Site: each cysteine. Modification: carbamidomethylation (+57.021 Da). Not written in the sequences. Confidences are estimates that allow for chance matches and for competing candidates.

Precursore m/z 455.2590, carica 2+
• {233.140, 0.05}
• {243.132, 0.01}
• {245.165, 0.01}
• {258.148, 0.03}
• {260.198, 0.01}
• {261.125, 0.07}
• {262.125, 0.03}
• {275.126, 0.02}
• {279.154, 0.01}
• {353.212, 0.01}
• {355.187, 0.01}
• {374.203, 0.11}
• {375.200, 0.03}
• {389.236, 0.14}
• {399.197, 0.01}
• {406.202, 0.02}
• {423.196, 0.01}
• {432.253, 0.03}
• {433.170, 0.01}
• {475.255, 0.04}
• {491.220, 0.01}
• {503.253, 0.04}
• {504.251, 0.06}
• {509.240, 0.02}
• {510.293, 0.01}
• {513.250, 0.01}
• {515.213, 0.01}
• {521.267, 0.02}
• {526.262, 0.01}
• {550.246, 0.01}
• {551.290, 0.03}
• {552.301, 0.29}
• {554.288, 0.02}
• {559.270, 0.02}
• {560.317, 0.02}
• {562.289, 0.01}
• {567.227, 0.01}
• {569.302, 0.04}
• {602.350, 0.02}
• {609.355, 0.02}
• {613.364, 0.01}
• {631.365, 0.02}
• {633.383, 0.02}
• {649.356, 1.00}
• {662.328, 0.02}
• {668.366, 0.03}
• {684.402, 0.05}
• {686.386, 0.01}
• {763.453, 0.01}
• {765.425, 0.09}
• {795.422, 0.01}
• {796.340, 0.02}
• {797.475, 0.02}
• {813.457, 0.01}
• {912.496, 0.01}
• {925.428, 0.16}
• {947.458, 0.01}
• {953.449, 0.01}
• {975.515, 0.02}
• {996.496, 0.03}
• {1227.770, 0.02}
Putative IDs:
* FIPYLEK (prob. 0.60)
* something else (prob. 0.40)
Precursor neutral mass: 908.503 Da
Marked peaks:
y3+ +LEK 389.236
y4+ +Y 552.301
y5+ +P 649.356
b4+ 521.267
y2-H2O+ 258.148
internal LE 243.132
internal PY 261.125
internal PYLE 503.253

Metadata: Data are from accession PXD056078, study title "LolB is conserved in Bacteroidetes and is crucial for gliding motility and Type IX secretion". This one is from Flavobacterium johnsoniae. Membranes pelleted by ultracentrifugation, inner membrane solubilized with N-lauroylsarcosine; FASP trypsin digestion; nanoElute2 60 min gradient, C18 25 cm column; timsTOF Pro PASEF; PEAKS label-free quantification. Protein cleavage by trypsin. Which instrument? timsTOF Pro.